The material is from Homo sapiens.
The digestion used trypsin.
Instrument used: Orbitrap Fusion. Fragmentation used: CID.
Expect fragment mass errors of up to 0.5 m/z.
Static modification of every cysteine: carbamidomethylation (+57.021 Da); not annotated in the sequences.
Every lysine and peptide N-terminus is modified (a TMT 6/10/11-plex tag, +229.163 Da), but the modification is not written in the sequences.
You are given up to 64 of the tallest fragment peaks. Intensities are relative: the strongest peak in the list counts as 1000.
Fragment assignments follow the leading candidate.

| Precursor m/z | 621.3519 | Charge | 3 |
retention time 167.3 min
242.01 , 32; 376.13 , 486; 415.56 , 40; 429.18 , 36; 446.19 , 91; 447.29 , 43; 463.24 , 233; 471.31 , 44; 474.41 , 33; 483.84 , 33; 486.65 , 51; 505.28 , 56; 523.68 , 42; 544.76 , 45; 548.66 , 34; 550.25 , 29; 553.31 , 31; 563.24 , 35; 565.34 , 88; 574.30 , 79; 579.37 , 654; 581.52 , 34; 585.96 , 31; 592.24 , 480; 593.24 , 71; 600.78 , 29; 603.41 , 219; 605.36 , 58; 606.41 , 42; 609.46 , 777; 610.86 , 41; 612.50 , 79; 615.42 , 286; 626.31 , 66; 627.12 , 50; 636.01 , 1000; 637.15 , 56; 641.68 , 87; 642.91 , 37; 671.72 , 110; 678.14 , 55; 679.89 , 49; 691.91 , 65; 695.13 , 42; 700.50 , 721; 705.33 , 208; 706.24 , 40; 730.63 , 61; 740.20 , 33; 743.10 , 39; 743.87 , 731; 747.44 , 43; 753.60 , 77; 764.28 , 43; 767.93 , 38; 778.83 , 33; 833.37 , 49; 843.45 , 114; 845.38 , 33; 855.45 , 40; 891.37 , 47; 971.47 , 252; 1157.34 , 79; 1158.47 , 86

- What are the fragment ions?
  376.13 is y1, 446.19 is y2-NH3 or y5^2, 463.24 is y2, 574.30 is y3-H2O, 579.37 is b8^2, 592.24 is y3, 593.24 is y3 M+1, 615.42 is prec-H2O^3, 636.01 is b9^2, 700.50 is b10^2, 705.33 is y4, 706.24 is y4 M+1, 743.87 is b11^2, 843.45 is b6, 891.37 is y5, 971.47 is b7

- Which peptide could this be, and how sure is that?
  EANSVLQWLESK [99%]

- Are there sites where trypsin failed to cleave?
  The peptide contains none.

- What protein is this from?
  Microtubule-actin cross-linking factor 1, isoforms 1/2/3/4/5 (MACF1, Q9UPN3), residues 4473 to 4484.

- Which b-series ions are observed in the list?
  b6, b7, b8, b9, b10 and b11.

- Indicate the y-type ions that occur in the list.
  y1, y2, y3, y4 and y5.